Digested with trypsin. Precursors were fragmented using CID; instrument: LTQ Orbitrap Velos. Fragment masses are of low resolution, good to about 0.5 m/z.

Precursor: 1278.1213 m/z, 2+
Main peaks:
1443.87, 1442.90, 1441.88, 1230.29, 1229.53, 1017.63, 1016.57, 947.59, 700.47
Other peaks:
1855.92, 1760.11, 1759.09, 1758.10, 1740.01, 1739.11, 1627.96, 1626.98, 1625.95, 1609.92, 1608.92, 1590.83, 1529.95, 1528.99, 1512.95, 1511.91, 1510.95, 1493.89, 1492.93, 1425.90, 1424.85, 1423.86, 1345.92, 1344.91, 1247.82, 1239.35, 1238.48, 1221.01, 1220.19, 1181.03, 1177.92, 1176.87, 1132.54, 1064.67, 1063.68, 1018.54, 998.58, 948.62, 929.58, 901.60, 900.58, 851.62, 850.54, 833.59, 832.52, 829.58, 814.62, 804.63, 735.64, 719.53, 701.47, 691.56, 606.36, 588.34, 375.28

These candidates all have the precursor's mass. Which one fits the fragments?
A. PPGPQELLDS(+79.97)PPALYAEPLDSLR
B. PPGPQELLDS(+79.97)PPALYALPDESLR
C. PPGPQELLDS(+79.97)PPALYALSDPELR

A = PPGPQELLDS(+79.97)PPALYAEPLDSLR. Matched b and y ions per candidate: 19 for A, 17 for B and 16 for C.

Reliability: 99%
Assignments: 375.28: y3, 588.34: b6-H2O, 606.36: b6, 700.47: y6, 719.53: b7, 804.63: a8, 814.62: b8-H2O, 829.58: y7, 832.52: b8, 833.59: b8 13C, 900.58: y8, 929.58: b9-H2O, 947.59: b9, 948.62: b9 13C, 1016.57: b10-H3PO4, 1017.63: b10-H3PO4 13C, 1063.68: y9, 1064.67: y9 13C, 1176.87: y10, 1177.92: y10 13C, 1221.01: y22-H2O^2, 1229.53: p-H3PO4^2, 1344.91: y12, 1345.92: y12 13C, 1423.86: y13-H2O, 1441.88: y13, 1442.90: y13 13C, 1492.93: b14, 1493.89: b14 13C, 1510.95: y14-H3PO4, 1511.91: y14-H3PO4 13C, 1590.83: y14-H2O, 1608.92: y14, 1609.92: y14 13C, 1625.95: y15-H3PO4, 1626.98: y15-H3PO4 13C, 1739.11: y16-H3PO4, 1740.01: y16-H3PO4 13C, 1758.10: b17-H3PO4, 1759.09: b17-H3PO4 13C, 1855.92: b17